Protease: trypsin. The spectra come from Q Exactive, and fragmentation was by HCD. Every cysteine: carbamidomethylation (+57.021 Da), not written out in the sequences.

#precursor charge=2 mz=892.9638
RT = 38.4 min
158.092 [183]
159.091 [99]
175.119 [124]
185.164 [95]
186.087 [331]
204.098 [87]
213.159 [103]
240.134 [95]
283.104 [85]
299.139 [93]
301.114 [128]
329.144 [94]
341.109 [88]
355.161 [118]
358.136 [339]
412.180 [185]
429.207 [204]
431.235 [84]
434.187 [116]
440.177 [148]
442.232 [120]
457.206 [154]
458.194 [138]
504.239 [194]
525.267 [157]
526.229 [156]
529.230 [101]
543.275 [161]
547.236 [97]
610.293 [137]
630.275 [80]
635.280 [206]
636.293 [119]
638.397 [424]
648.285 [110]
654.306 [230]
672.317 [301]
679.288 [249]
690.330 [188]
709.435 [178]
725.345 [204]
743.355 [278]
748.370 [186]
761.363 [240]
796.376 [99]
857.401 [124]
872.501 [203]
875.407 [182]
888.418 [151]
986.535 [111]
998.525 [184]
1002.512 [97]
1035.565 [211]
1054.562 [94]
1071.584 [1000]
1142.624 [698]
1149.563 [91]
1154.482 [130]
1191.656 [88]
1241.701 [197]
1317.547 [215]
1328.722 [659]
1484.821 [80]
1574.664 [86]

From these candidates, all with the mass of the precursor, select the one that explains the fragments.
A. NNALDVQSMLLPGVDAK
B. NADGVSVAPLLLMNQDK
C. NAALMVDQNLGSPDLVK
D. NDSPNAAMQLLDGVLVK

Selected: B, NADGVSVAPLLLMNQDK. For the b and y ions, the match counts are 0 for A, 12 for B, 1 for C and 0 for D.

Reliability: 99%
Peak annotations: {"504.239": "y4", "635.280": "y5 +M", "748.370": "y6 +L", "1071.584": "y9 +PLL", "1142.624": "y10 +A", "1241.701": "y11 +V", "1328.722": "y12 +S", "1484.821": "y14 +GV", "186.087": "b2 +NA", "301.114": "b3 +D", "358.136": "b4 +G", "457.206": "b5 +V", "1054.562": "y9-NH3", "283.104": "b3-H2O", "341.109": "b4-NH3", "440.177": "b5-NH3", "526.229": "b6-H2O", "158.092": "a2", "429.207": "a5"}